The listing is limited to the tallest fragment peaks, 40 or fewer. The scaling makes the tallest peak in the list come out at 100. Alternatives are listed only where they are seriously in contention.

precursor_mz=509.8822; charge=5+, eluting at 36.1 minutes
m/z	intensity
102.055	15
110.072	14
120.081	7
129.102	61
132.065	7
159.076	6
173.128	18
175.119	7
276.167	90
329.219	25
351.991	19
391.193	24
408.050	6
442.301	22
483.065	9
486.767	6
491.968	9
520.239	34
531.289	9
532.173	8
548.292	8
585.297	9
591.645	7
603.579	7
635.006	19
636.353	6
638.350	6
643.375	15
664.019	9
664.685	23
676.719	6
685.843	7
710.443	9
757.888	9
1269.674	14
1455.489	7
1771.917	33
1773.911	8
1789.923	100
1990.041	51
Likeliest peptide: KSLLNSLEEAKKKKEDALEDTR
Chance of being right: 0.90
Lower-ranked matches: none
PTMs: none | Share of listed intensity explained: 59% | Bonds covered: 9 of 21 | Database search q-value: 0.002 | Source protein: Clusterin (Clu, Q06890) | Observed mass: 2544.375 Da | Residues whose order the peaks leave open: K1-L3, E8-L18
Labelled peaks:
102.055	15	imm(E)
110.072	14	unassigned
120.081	7	unassigned
129.102	61	unassigned
132.065	7	unassigned
159.076	6	unassigned
173.128	18	unassigned
175.119	7	y1
276.167	90	y2
329.219	25	b3
351.991	19	unassigned
391.193	24	y3
408.050	6	unassigned
442.301	22	b4
483.065	9	unassigned
486.767	6	unassigned
491.968	9	unassigned
520.239	34	y4
531.289	9	unassigned
532.173	8	unassigned
548.292	8	unassigned
585.297	9	unassigned
591.645	7	unassigned
603.579	7	unassigned
635.006	19	y16+++
636.353	6	unassigned
638.350	6	unassigned
643.375	15	b6
664.019	9	y17+++
664.685	23	unassigned
676.719	6	unassigned
685.843	7	unassigned
710.443	9	unassigned
757.888	9	unassigned
1269.674	14	unassigned
1455.489	7	unassigned
1771.917	33	y15-H2O
1773.911	8	unassigned
1789.923	100	y15
1990.041	51	y17

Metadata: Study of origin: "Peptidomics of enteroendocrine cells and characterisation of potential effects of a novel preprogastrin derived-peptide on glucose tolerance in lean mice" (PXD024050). Origin (species): Mus musculus. The analysis was done without digesting the sample with a protease. Instrument for these spectra: Q Exactive.